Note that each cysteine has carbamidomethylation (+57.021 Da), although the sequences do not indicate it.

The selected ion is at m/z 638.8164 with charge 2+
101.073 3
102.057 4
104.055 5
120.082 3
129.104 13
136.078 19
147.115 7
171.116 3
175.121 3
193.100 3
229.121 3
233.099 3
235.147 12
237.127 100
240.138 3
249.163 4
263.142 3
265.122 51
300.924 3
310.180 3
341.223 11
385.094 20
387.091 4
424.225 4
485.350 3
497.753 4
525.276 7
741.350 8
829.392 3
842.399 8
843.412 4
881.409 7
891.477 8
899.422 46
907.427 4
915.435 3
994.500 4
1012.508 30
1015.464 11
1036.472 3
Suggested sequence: TYIGTTDTNYK, probability 0.99
Modified residues: none
Monoisotopic mass: 1275.5983 Da
Precursor error: +15.6 ppm
Cleavages seen: 8 of 10
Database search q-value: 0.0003
Order taken from the database: T1-Y2, T6-D7
Fragment ions:
101.073 3 ?
102.057 4 ?
104.055 5 ?
120.082 3 ?
129.104 13 y1-H2O
136.078 19 imm Y
147.115 7 y1
171.116 3 IG internal
175.121 3 ?
193.100 3 ?
229.121 3 ?
233.099 3 ?
235.147 12 ?
237.127 100 a2
240.138 3 ?
249.163 4 ?
263.142 3 ?
265.122 51 b2
300.924 3 ?
310.180 3 y2
341.223 11 ?
385.094 20 ?
387.091 4 ?
424.225 4 y3
485.350 3 ?
497.753 4 y9-H2O^2
525.276 7 y4
741.350 8 y6
829.392 3 ?
842.399 8 y7
843.412 4 ?
881.409 7 y8-H2O
891.477 8 ?
899.422 46 y8
907.427 4 ?
915.435 3 ?
994.500 4 y9-H2O
1012.508 30 y9
1015.464 11 ?
1036.472 3 ?

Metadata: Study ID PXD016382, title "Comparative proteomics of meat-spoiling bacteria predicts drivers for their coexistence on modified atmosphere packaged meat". Experimental condition: material: bacterial cells; medium: meat simulation medium; time: exponential growth phase. Peptides were generated by digestion with trypsin. The peptide ions were fragmented by HCD; the mass spectrometer was Q Exactive HF-X.